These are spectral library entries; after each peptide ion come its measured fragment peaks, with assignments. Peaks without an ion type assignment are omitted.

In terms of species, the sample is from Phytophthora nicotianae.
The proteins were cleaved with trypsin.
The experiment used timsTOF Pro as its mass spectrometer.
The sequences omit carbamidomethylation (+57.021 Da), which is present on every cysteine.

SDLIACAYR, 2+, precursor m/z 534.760
316.15 = 9 = b3 | 377.19 = 1 = y6²⁺ | 409.22 = 2 = y3 | 569.26 = 25 = y4 | 623.26 = 1 = y5-NH3 | 640.29 = 100 = y5 | 736.35 = 2 = y6-NH3 | 753.38 = 69 = y6
866.46 = 26 = y7 | 981.47 = 1 = y8
Confidence: 99%

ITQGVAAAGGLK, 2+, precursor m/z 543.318
325.19 = 7 = b3-H2O | 400.22 = 7 = b4 | 478.27 = 6 = y11-NH3²⁺ | 516.31 = 12 = y6 | 534.81 = 3 = p-NH3²⁺ | 570.32 = 5 = b6 | 587.35 = 38 = y7 | 686.42 = 22 = y8
743.44 = 100 = y9 | 871.50 = 71 = y10 | 972.55 = 42 = y11 | 1085.63 = 37 = p
Confidence: 99%

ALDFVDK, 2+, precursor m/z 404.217
262.14 = 3 = y2 | 300.15 = 3 = b3 | 508.28 = 19 = y4 | 605.30 = 9 = y5-H2O | 623.31 = 100 = y5 | 736.39 = 23 = y6
Confidence: 90%

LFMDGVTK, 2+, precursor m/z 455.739
233.16 = 4 = a2 | 261.16 = 2 = b2 | 394.14 = 2 = int FMD | 404.25 = 6 = y4 | 451.17 = 2 = int FMDG | 501.27 = 1 = y5-H2O | 519.28 = 22 = y5 | 632.31 = 4 = y6-H2O
650.32 = 100 = y6 | 779.38 = 2 = y7-H2O | 797.39 = 73 = y7 | 910.47 = 4 = p
Confidence: 98%

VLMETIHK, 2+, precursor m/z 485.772
213.16 = 2 = b2 | 284.17 = 7 = y2 | 379.70 = 3 = y6²⁺ | 481.24 = 4 = int ETIH | 498.31 = 6 = y4 | 609.34 = 5 = y5-H2O | 627.35 = 27 = y5 | 669.37 = 2 = b6-H2O
740.38 = 2 = y6-H2O | 758.39 = 100 = y6 | 871.48 = 29 = y7
Confidence: 98%